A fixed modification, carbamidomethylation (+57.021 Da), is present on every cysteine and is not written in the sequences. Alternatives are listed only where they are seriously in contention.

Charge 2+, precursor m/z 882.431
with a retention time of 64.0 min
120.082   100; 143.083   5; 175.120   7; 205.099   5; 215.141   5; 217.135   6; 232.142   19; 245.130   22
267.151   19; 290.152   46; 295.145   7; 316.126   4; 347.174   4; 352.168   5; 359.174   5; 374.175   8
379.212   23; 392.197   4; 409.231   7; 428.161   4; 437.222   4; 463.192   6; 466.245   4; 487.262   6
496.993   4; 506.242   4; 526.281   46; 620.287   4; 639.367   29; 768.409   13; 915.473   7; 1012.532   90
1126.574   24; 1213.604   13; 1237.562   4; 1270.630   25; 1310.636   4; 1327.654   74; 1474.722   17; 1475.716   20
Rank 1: AAFFGGSNPFEIFFGR
Match confidence: very high, 99%
Mods: none
Formula: C86H114N20O21
Explained intensity: 94%
Bonds covered: 14 of 15
Protein match: DnaJ homolog subfamily B member 4 (DNAJB4, Q9UDY4)
Residues: 99-114
Taxon: Homo sapiens
Observed mass: 1762.847 Da
Residues the ladder does not order: none
Assignments: immonium F 120.08, y8+ 1012.53, y12+ 1327.65, y4+ 526.28, b3+ 290.15, y5+ 639.37, y11+ 1270.63, y9+ 1126.57, y3+ 379.21, internal-PF 245.13, y13+ iso1 1475.72, internal-FF-CO 267.15, y2+ 232.14, y13+ 1474.72, y6+ 768.41, y10+ 1213.60, internal-PFE 374.18, y1+ 175.12, internal-FF 295.15, y7+ 915.47, internal-PFEI 487.26, internal-PF-CO 217.14, b2+ 143.08, internal-FFG 352.17, internal-NPF 359.17, internal-FG 205.10, b7-H2O+ 620.29, b4+ 437.22, y12-NH3+ 1310.64, internal-GGSN 316.13

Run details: The sample is from Homo sapiens. Fragmentation by HCD.